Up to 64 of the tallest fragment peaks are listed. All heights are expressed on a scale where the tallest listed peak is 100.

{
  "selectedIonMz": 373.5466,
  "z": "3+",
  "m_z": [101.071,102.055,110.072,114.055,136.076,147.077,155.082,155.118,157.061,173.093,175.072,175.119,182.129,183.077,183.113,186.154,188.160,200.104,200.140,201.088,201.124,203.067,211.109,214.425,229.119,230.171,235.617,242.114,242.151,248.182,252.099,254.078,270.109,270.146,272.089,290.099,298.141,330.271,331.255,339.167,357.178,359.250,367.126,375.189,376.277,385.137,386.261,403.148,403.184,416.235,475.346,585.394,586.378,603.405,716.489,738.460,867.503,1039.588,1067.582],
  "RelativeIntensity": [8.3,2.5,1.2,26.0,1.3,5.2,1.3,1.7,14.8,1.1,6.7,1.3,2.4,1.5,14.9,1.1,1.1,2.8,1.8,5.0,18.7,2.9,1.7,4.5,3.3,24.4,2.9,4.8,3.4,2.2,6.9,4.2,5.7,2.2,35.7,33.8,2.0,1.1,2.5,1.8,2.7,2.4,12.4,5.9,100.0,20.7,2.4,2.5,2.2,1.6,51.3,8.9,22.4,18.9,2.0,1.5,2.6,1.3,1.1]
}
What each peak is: y1 +K[TMT6plex] at 376.28; y2 +V at 475.35; y3 +Q at 603.41; y4 +I at 716.49; b1 +[Acetyl]-A at 114.06; b2 +S at 201.09; b4 +SD at 403.15; y1-NH3 at 359.25; y3-H2O at 585.39; y3-NH3 at 586.38; b2-H2O at 183.08; b3-H2O at 270.11; b4-H2O at 385.14; a2 at 173.09; int. SS-CO at 147.08; int. SS-H2O at 157.06; int. SS at 175.07; int. DI-CO at 201.12; int. SD at 203.07; int. DI at 229.12; int. IQ at 242.15; int. SSD-H2O at 272.09; int. SSD at 290.10; int. DIQ at 357.18; int. SSDI at 403.18; imm Q at 101.07; whole tag at 230.17
Best candidate: [Acetyl]-ASSDIQVK[TMT6plex]
Certainty: 0.99
Runners-up: n/a
Modifications: acetylation on the N-terminus and a TMT 6/10/11-plex tag on K8 | Elemental formula: C45[13C]4H84N11[15N]O17 | Calculated mass: 1117.6182 Da | Mass error: -0.2 ppm | Bonds covered: 6 of 7 | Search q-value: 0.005 | From protein: Stathmin (STMN1, P16949) | Residues: 2-9 | Species: Homo sapiens | Observed mass: 1117.618 Da

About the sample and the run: The sample derives from Homo sapiens. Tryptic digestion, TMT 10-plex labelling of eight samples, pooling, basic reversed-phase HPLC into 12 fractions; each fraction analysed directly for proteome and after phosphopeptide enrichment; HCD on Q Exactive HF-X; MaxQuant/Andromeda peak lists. Recorded for this sample: strain: iPSC line with NKX2-1 GFP and SFTPC tdTomato reporters; material: iPSC-derived alveolar epithelial type 2 cells; genotype: doxycycline-inducible KRAS G12D in AAVS1; extract: whole proteome; tmt mix: doxycycline vs vehicle. Proteolytic enzyme: trypsin. MS/MS acquired on Q Exactive HF-X. The software merged each recognised isotope cluster into one peak at charge 1.